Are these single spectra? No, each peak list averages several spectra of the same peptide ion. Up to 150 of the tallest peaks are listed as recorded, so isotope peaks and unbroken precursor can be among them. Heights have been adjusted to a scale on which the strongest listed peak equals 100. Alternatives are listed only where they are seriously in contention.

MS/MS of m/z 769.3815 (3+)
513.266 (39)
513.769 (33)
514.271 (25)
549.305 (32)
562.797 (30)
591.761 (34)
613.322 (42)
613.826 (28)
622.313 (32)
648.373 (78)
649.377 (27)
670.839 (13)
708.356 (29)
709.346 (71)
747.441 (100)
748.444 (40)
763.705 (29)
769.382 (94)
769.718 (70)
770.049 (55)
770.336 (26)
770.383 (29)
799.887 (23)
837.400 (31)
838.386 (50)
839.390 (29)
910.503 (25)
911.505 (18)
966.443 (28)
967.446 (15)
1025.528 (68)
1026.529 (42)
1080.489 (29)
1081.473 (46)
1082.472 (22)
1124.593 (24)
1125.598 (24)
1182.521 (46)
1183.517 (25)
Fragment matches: 622.313: y5+; 709.346: y6+ +S; 838.386: y7+ +E; 966.443: y8+ +Q; 1081.473: y9+ +D; 1182.521: y10+ +T; 591.761: y10++; 549.305: b6+; 648.373: b7+ +V; 747.441: b8+ +V; 910.503: b9+ +Y; 1025.528: b10+ +D; 513.266: b10++; 1124.593: b11+ +V; 562.797: b11++; 613.322: b12++ +T; 670.839: b13++ +D; 1080.489: b20++; 763.705: prec-NH3+++; 769.382: prec+++; 513.769: b10++ iso1; 514.271: b10++ iso2; 613.826: b12++ iso1; 649.377: b7+ iso1; 748.444: b8+ iso1; 769.718: prec+++ iso1; 770.049: prec+++ iso2; 770.383: prec+++ iso3; 839.390: y7+ iso1; 911.505: b9+ iso1; 967.446: y8+ iso1; 1026.529: b10+ iso1; 1082.472: y9+ iso1; 1125.598: b11+ iso1; 1183.517: y10+ iso1
Call: GAHGIIVVYDVTDQESFN(+0.98)NVK
ID confidence: tentative
Alternative assignments: GAHGIIVVYDVTDQESFNN(+0.98)VK (tentative)
The fragments leave the site open.

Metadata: Source organism: Zea mays. Peptide fragmentation: CID.